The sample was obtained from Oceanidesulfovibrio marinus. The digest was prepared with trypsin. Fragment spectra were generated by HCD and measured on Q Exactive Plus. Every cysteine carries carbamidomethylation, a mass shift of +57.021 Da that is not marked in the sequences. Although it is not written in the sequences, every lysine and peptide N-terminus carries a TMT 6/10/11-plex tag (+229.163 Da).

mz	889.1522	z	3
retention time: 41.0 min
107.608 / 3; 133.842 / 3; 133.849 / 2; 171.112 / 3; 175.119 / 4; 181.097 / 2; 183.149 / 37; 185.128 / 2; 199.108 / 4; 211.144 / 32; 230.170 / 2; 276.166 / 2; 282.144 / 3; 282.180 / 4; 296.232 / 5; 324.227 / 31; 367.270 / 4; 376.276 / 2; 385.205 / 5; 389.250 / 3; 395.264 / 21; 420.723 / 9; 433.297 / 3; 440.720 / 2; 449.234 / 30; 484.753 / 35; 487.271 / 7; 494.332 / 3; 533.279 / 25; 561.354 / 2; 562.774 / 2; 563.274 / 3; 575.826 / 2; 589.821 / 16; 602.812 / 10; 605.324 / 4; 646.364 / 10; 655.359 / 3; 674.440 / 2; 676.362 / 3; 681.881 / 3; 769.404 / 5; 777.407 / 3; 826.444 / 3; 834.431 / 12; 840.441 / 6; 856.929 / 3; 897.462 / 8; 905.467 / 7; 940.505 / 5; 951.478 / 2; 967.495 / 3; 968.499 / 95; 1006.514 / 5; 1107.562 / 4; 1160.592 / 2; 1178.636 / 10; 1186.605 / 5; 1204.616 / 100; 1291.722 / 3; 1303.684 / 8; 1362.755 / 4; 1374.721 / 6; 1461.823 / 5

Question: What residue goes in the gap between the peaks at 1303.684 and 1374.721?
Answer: Delta = 71.037; match: alanine (A) (residue mass 71.037).

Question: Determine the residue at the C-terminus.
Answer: Arginine, symbol R.

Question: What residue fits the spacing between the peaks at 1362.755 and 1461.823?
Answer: The difference is 99.068, which corresponds to valine (V), residue mass 99.068.

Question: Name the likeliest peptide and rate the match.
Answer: EQPANAGAPIIAVPTTAGTASEITR (0.99)

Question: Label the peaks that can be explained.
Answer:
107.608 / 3 [?]; 133.842 / 3 [?]; 133.849 / 2 [?]; 171.112 / 3 [int AV]; 175.119 / 4 [y1+]; 181.097 / 2 [int PT-H2O]; 183.149 / 37 [int PI-CO]; 185.128 / 2 [int IA]; 199.108 / 4 [int PT]; 211.144 / 32 [int PI]; 230.170 / 2 [whole tag]; 276.166 / 2 [y2+]; 282.144 / 3 [?]; 282.180 / 4 [int API]; 296.232 / 5 [?]; 324.227 / 31 [int PII]; 367.270 / 4 [?]; 376.276 / 2 [?]; 385.205 / 5 [?]; 389.250 / 3 [y3+]; 395.264 / 21 [int APII]; 420.723 / 9 [?]; 433.297 / 3 [?]; 440.720 / 2 [?]; 449.234 / 30 [?]; 484.753 / 35 [?]; 487.271 / 7 [b2+]; 494.332 / 3 [int PIIAV]; 533.279 / 25 [?]; 561.354 / 2 [?]; 562.774 / 2 [?]; 563.274 / 3 [?]; 575.826 / 2 [?]; 589.821 / 16 [?]; 602.812 / 10 [y12++]; 605.324 / 4 [y5+]; 646.364 / 10 [?]; 655.359 / 3 [b4+]; 674.440 / 2 [?]; 676.362 / 3 [y6+]; 681.881 / 3 [?]; 769.404 / 5 [b5+]; 777.407 / 3 [y7+]; 826.444 / 3 [?]; 834.431 / 12 [y8+]; 840.441 / 6 [b6+]; 856.929 / 3 [?]; 897.462 / 8 [b7+]; 905.467 / 7 [y9+]; 940.505 / 5 [y20-NH3++]; 951.478 / 2 [b8-NH3+]; 967.495 / 3 [?]; 968.499 / 95 [b8+]; 1006.514 / 5 [y10+]; 1107.562 / 4 [y11+]; 1160.592 / 2 [?]; 1178.636 / 10 [b10+]; 1186.605 / 5 [y12-H2O+]; 1204.616 / 100 [y12+]; 1291.722 / 3 [b11+]; 1303.684 / 8 [y13+]; 1362.755 / 4 [b12+]; 1374.721 / 6 [y14+]; 1461.823 / 5 [b13+]

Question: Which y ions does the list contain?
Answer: y1, y2, y3, y5, y6, y7, y8, y9, y10, y11, y12, y13 and y14.

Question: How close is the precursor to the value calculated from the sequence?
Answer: The m/z calculates to 889.1501, so the error is +2.3 ppm.

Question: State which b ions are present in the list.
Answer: b2, b4, b5, b6, b7, b8, b10, b11, b12 and b13.

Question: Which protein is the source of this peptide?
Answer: Iron-containing alcohol dehydrogenase (E8L03_05130, A0ABX6NKP1), residues 123 to 147 (shared; other genes: 1).